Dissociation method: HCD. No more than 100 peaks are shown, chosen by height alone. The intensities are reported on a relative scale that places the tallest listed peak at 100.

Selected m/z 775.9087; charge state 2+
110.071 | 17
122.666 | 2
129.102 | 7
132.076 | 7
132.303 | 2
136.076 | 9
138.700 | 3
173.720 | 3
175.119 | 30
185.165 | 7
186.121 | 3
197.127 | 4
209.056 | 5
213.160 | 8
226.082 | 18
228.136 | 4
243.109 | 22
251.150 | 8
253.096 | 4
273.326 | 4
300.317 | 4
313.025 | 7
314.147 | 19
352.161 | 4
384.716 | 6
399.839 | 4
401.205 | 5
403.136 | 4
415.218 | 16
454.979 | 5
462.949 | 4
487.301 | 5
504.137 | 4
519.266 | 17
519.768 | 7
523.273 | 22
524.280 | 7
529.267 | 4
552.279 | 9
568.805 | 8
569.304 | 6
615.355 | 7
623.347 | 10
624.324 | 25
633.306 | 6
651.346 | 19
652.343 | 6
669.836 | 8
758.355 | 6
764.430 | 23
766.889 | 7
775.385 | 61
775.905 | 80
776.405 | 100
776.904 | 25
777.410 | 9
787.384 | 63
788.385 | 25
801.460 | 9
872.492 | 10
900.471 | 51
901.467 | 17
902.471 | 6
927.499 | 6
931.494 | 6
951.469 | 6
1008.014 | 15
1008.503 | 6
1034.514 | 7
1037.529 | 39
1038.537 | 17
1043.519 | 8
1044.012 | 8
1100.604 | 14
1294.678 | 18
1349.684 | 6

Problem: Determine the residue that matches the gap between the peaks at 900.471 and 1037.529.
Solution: The residue mass of histidine (H) is 137.059, which matches the gap of 137.058.

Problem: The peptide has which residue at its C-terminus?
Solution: The residue is arginine (R).

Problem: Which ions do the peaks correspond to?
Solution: 175.119 (y1 +R), 523.273 (y4 +PNH), 624.324 (y5 +T), 787.384 (y6 +Y), 900.471 (y7 +L), 1037.529 (y8 +H), 519.266 (y8++), 568.805 (y9++ +V), 669.836 (y11++ +SD), 213.160 (b2 +VL), 415.218 (b4 +SD), 651.346 (b6 +VH), 764.430 (b7 +L), 927.499 (b8 +Y), 185.165 (a2), 623.347 (a6), 775.905 (precursor++), 251.150 (internal HL), 352.161 (internal DVH), 110.071 (H immonium), 136.076 (Y immonium), 519.768 (y8++ iso1), 524.280 (y4 iso1), 569.304 (y9++ iso1), 652.343 (b6 iso1), 776.405 (precursor++ iso1), 776.904 (precursor++ iso2), 777.410 (precursor++ iso3), 788.385 (y6 iso1), 901.467 (y7 iso1), 902.471 (y7 iso2), 1038.537 (y8 iso1)

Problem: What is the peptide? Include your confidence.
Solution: VLSDVHLYTPNHR
Confidence: secure, 99%

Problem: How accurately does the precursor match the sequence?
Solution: Calculated m/z 775.9073 implies an error of +1.8 ppm.

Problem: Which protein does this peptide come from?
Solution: Methyltransferase-like protein 22 (METTL22, Q9BUU2), residues 20 to 32.

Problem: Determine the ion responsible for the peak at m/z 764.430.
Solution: The m/z 764.430 peak is b7, meaning the first 7 residues (VLSDVHL), charge 1+.